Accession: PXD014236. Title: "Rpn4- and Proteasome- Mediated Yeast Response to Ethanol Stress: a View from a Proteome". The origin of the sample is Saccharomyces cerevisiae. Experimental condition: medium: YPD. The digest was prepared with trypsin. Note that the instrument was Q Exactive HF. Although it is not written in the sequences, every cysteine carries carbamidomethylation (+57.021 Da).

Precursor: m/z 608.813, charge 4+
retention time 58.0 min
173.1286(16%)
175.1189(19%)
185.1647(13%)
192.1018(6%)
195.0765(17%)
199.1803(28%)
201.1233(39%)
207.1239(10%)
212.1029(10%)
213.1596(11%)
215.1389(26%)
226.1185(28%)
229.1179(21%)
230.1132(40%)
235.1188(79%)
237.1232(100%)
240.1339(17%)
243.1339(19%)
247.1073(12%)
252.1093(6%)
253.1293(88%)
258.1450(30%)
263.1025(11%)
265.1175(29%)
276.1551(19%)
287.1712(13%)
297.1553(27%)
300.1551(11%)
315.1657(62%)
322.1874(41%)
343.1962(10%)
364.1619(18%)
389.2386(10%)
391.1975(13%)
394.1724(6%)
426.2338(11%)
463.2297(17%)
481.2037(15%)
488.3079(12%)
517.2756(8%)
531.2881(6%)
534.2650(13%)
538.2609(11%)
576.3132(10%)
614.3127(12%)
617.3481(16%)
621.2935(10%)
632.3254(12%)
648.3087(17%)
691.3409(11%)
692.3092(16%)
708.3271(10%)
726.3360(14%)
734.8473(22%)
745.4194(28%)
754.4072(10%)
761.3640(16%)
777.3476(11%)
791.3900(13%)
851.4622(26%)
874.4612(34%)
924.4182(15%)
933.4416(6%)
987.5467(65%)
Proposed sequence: SSTDKLEINHDLDLPHEVIEK (confidence 99%)
Mods: none
Calculated monoisotopic mass: 2431.2231 Da
Intensity explained: 24%
Bond coverage: 9 of 20
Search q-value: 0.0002
Protein's organism: Saccharomyces cerevisiae
Precursor neutral mass: 2431.223 Da
Peptide ends: one end was not made by the enzyme
Residues the ladder does not order: S1-L6, I8-D13, E20-K21
Peaks accounted for: y2-H2O = 258.1450; y2 = 276.1551; y8+++ = 322.1874; internal PHE = 364.1619; y3 = 389.2386; y7++ = 426.2338; internal DLPH = 463.2297; internal HDLD = 481.2037; y4 = 488.3079; y9-H2O++ = 531.2881; internal PHEVI = 576.3132; b6-H2O = 614.3127; y5 = 617.3481; b6 = 632.3254; b13-NH3++ = 726.3360; b13++ = 734.8473; y6 = 754.4072; b7 = 761.3640; b14++ = 791.3900; y7 = 851.4622